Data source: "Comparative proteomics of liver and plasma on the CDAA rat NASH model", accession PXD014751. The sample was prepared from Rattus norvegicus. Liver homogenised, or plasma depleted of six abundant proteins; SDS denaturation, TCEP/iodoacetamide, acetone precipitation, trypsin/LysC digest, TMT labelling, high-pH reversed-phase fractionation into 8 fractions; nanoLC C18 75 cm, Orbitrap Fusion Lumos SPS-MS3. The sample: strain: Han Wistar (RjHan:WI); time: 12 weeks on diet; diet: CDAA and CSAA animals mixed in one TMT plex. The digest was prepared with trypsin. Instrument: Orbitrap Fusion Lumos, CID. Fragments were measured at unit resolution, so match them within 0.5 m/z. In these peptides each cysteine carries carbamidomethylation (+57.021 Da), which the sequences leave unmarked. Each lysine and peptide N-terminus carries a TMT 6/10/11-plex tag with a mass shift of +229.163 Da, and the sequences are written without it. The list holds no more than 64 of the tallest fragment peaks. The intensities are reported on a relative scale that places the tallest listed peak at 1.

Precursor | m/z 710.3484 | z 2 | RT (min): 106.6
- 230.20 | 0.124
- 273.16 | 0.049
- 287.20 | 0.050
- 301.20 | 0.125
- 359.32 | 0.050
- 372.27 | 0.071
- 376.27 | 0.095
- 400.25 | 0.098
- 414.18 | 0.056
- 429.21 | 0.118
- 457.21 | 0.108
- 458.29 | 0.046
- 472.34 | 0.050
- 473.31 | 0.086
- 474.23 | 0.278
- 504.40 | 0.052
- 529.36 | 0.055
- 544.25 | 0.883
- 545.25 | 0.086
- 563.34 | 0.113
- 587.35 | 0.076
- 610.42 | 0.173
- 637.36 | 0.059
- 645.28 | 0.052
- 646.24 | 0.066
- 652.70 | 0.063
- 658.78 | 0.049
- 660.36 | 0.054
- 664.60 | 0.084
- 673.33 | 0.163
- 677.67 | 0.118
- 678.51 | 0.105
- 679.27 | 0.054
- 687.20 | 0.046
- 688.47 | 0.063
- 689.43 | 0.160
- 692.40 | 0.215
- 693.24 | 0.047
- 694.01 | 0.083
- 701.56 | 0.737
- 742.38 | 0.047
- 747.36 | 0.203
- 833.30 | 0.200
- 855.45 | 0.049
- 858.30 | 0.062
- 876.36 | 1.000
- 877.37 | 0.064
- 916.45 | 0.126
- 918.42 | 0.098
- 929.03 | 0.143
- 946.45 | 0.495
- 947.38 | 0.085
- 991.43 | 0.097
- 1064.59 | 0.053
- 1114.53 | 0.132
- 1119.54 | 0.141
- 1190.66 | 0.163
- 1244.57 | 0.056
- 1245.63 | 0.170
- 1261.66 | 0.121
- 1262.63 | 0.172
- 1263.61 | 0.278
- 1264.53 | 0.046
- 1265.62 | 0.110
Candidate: AQDECLPAMR, very strong, 99%
Modified residues: only the fixed ones; Calculated mass: 1418.6849 Da; Share of listed intensity explained: 60%; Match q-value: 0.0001; Species: Rattus norvegicus; Precursor neutral mass: 1418.682 Da; Stretches of unproven order: P7-A8
Fragment matches:
- 230.20 | 0.124 ?
- 273.16 | 0.049 a1
- 287.20 | 0.050 ?
- 301.20 | 0.125 b1
- 359.32 | 0.050 y3-H2O
- 372.27 | 0.071 ?
- 376.27 | 0.095 ?
- 400.25 | 0.098 ?
- 414.18 | 0.056 ?
- 429.21 | 0.118 b2
- 457.21 | 0.108 y4-NH3
- 458.29 | 0.046 y4-NH3 isotope
- 472.34 | 0.050 ?
- 473.31 | 0.086 ?
- 474.23 | 0.278 y4
- 504.40 | 0.052 ?
- 529.36 | 0.055 ?
- 544.25 | 0.883 b3
- 545.25 | 0.086 b3 isotope
- 563.34 | 0.113 ?
- 587.35 | 0.076 y5
- 610.42 | 0.173 ?
- 637.36 | 0.059 ?
- 645.28 | 0.052 a4
- 646.24 | 0.066 ?
- 652.70 | 0.063 ?
- 658.78 | 0.049 ?
- 660.36 | 0.054 ?
- 664.60 | 0.084 ?
- 673.33 | 0.163 b4
- 677.67 | 0.118 ?
- 678.51 | 0.105 ?
- 679.27 | 0.054 ?
- 687.20 | 0.046 ?
- 688.47 | 0.063 ?
- 689.43 | 0.160 ?
- 692.40 | 0.215 ?
- 693.24 | 0.047 ?
- 694.01 | 0.083 ?
- 701.56 | 0.737 parent-H2O++
- 742.38 | 0.047 ?
- 747.36 | 0.203 y6
- 833.30 | 0.200 b5
- 855.45 | 0.049 ?
- 858.30 | 0.062 y7-H2O
- 876.36 | 1.000 y7
- 877.37 | 0.064 y7 isotope
- 916.45 | 0.126 ?
- 918.42 | 0.098 a6
- 929.03 | 0.143 ?
- 946.45 | 0.495 b6
- 947.38 | 0.085 b6 isotope
- 991.43 | 0.097 y8
- 1064.59 | 0.053 ?
- 1114.53 | 0.132 b8
- 1119.54 | 0.141 y9
- 1190.66 | 0.163 ?
- 1244.57 | 0.056 ?
- 1245.63 | 0.170 b9
- 1261.66 | 0.121 ?
- 1262.63 | 0.172 ?
- 1263.61 | 0.278 ?
- 1264.53 | 0.046 ?
- 1265.62 | 0.110 ?